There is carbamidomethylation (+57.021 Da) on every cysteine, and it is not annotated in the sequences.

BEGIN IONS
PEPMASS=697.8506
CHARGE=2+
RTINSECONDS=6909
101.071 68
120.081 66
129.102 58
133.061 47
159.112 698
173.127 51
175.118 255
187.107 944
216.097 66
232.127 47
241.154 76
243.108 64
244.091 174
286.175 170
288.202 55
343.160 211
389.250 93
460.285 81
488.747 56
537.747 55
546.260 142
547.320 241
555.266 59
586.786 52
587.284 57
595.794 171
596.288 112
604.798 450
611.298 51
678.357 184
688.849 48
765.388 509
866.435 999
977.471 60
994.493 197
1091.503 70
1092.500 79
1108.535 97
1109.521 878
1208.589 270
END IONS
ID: SVVN[Deamidated]QTSMSATIR
Assignment confidence: near certain, 99%
Modifications: deamidation on N4; Calculated monoisotopic mass: 1393.6871 Da; Precursor mass error: -0.3 ppm; Cleavages seen: 11 of 12; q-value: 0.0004; Observed mass: 1393.687 Da
Peak labels:
175.118 y1
288.202 y2
389.250 y3
460.285 y4
547.320 y5
678.357 y6
765.388 y7
866.435 y8
994.493 y9
1109.521 y10
555.266 y10++
1208.589 y11
604.798 y11++
187.107 b2
286.175 b3
977.471 y9-NH3
488.747 y9-H2O++
1091.503 y10-H2O
1092.500 y10-NH3
546.260 y10-H2O++
595.794 y11-H2O++
596.288 y11-NH3++
159.112 a2
688.849 precursor-H2O++
216.097 internal-N[Deamidated]Q-CO
244.091 internal-N[Deamidated]Q
343.160 internal-VN[Deamidated]Q
101.071 imm. Q

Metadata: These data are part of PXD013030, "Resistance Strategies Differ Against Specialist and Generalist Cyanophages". Sample conditions: organism: Synechococcus; treatment: cyanophage infection. The digestion used trypsin. Precursors were fragmented using HCD; instrument: Q Exactive.